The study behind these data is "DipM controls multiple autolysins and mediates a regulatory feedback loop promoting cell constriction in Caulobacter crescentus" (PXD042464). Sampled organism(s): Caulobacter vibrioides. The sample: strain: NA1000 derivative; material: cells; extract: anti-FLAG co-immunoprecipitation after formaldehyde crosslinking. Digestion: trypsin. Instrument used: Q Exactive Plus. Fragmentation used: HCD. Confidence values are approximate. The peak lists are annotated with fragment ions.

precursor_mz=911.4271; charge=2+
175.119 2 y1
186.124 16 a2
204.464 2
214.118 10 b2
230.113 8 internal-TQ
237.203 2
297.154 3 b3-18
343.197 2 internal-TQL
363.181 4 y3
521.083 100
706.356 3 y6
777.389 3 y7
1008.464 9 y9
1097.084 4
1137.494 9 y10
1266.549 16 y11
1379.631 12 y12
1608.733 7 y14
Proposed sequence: NVTQLEEC[Carbamidomethyl]AATLEGMR 99%
Mods: carbamidomethylation on C8; Molecular formula: C73H124N22O28S2; Intensity explained: 49%; Backbone bonds with an ion: 9 of 15; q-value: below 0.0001; Protein: Lipoprotein (CCNA_01534, A0A0H3C865); Residues: 53-68; Species: Caulobacter vibrioides